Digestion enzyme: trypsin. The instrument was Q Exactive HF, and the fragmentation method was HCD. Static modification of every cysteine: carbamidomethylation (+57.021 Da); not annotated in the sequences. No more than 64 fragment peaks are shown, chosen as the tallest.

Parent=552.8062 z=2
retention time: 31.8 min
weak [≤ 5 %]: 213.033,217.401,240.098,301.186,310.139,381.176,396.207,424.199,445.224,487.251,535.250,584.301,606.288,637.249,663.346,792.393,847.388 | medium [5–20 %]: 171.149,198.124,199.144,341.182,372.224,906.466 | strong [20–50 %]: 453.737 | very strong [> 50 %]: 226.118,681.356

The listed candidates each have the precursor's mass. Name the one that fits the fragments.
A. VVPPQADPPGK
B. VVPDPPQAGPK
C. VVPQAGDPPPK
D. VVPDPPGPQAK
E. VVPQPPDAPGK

Answer E: VVPQPPDAPGK. The number of matched b and y ions is 5 for A, 5 for B, 5 for C, 3 for D and 9 for E.

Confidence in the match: high
What each peak is: 171.15 a_2; 198.12 internal PQ-28; 199.14 b_2; 226.12 internal PQ; 301.19 y_3; 310.14 internal PPD; 341.18 y_7(2+); 372.22 y_4; 381.18 internal PPDA; 396.21 y_8-18(2+); 445.22 y_9-17(2+); 453.74 y_9(2+); 487.25 y_5; 535.25 internal PQPPD; 584.30 y_6; 606.29 internal PQPPDA; 663.35 y_7-18; 681.36 y_7; 792.39 y_8-17; 906.47 y_9